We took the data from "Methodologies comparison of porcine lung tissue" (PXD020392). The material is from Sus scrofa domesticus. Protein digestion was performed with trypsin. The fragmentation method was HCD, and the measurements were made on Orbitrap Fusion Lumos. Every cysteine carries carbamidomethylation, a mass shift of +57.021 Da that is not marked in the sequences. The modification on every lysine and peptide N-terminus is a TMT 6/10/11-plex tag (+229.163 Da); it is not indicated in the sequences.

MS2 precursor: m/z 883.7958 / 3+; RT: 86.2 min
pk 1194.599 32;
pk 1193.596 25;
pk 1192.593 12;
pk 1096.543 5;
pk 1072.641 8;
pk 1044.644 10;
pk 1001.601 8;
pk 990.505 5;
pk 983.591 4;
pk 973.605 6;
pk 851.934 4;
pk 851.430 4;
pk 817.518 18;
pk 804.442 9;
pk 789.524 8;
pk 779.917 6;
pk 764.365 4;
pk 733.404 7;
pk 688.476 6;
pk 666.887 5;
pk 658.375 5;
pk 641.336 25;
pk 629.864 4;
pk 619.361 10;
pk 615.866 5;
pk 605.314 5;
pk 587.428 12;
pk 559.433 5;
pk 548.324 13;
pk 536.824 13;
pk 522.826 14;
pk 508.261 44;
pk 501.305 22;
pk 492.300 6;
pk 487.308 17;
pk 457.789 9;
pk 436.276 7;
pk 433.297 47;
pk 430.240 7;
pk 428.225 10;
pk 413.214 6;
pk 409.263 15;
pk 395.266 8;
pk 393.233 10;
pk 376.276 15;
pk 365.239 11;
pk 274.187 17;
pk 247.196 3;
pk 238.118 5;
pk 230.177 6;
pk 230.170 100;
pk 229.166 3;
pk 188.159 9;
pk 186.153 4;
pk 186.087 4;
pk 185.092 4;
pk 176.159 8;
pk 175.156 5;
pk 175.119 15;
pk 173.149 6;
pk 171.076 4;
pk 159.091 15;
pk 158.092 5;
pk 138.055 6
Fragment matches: 376.276 y1 +K, 433.297 y2 +G, 548.324 y3 +N(deam), 619.361 y4 +A, 733.404 y5 +N, 804.442 y6 +A, 990.505 y8 +GE, 587.428 b1 +K, 688.476 b2 +T, 817.518 b3 +E, 409.263 b3(2+), 457.789 b4(2+) +P, 1001.601 b5 +S, 501.305 b5(2+), 1072.641 b6 +A, 536.824 b6(2+), 629.864 b7(2+) +W, 658.375 b8(2+) +G, 779.917 b10(2+) +QD, 983.591 b5-18, 492.300 b5-18(2+), 559.433 a1, 789.524 a3, 973.605 a5, 1044.644 a6, 159.091 imm(W), 230.170 whole tag
Peptide matches:
#1 KTEPSAWGQDTGEANAN(deam)GK 0.99
Calculated monoisotopic mass: 2648.3651 Da; Precursor mass error: +0.2 ppm; Matched intensity: 51%; Precursor neutral mass: 2648.366 Da; Order not shown by the fragments: Q9-D10, G12-E13